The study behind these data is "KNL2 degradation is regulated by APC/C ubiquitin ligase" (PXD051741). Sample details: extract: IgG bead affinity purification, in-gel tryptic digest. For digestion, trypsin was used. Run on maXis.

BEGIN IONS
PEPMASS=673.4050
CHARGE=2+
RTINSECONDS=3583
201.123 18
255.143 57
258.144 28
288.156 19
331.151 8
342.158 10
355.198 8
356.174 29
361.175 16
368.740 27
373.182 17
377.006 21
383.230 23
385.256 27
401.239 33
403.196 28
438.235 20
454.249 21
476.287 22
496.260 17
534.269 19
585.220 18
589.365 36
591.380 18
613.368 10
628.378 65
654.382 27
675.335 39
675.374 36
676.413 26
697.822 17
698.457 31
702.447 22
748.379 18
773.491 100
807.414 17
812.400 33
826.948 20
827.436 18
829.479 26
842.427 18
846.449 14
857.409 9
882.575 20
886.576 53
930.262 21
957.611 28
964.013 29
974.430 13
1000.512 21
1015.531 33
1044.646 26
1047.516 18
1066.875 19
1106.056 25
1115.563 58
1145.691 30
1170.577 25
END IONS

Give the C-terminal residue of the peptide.
Residue: arginine (R).

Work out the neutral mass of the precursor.
1344.795 Da. Working: subtract the proton mass 1.00728 from the m/z, then multiply by 2.

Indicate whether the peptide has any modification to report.
No, none to report.

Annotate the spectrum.
476.287 [y4+] | 589.365 [y5+ +L] | 702.447 [y6+ +L] | 773.491 [y7+ +A] | 886.576 [y8+ +L] | 957.611 [y9+ +A] | 1044.646 [y10+ +S] | 1145.691 [y11+ +T] | 201.123 [b2+ +VT] | 361.175 [int TTSA]

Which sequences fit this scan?
VTTSALALLLSTR
Certainty: 99%

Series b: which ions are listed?
b2.